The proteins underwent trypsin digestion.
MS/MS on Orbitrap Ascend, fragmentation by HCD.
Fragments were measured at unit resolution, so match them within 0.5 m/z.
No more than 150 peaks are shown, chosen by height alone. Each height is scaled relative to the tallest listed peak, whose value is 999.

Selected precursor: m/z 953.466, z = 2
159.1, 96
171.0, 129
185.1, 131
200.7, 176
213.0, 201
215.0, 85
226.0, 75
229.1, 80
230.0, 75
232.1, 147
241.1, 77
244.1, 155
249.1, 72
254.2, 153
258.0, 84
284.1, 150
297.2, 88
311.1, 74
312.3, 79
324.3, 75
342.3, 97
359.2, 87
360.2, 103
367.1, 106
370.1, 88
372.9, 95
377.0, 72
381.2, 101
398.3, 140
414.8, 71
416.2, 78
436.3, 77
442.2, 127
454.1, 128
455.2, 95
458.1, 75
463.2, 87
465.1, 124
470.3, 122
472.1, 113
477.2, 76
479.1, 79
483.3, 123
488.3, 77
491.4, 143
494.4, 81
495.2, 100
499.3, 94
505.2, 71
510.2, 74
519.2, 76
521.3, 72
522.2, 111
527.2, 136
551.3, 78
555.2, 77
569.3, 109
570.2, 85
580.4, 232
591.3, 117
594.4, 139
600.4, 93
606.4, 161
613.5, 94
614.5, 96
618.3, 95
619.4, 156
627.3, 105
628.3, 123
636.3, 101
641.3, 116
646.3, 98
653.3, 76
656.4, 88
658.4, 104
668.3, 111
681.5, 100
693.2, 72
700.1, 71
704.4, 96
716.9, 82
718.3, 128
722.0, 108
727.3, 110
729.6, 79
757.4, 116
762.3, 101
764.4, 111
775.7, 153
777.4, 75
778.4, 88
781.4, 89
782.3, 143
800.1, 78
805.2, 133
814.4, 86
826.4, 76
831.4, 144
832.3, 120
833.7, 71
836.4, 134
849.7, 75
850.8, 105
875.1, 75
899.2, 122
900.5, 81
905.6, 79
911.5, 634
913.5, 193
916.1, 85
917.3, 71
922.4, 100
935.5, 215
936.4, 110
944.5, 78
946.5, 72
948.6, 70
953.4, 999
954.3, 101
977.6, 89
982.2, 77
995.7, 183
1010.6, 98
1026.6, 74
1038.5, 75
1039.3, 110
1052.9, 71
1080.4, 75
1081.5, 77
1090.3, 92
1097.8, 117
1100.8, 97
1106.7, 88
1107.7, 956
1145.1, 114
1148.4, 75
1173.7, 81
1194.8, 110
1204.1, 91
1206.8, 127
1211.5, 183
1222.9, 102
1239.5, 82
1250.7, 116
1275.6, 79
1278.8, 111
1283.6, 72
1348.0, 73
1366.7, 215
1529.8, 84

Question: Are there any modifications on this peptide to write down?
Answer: Yes, the following: carbamidomethylation on C5 and a heavy SILAC label on K16.

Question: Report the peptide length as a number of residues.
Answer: Number of residues: 16.

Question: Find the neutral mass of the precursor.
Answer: 1904.917 Da, found by subtracting 1.00728 from the m/z and multiplying the difference by 2.

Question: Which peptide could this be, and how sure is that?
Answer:
- QTFYC[Carbamidomethyl]VPVPGESTWVK[Label:13C(6)15N(2)], 0.99

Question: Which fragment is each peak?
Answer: y10 1107.7, y8 911.5, y12 1366.7, y2 254.2, b6-17 782.3, y11 1206.8, y5 628.3, y6 757.4, b4-18 522.2, b3-17 360.2, y9 1010.6, Imm-W 159.1, b6-18 781.4, b3-18 359.2, y7 814.4, y13 1529.8, precursor-18^2 944.5

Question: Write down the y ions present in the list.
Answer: y2, y5, y6, y7, y8, y9, y10, y11, y12 and y13.

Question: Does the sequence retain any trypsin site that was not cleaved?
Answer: None were missed.

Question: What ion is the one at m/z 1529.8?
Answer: What appears at m/z 1529.8 is y13, namely the last 13 residues (YCVPVPGESTWVK), charge 1+.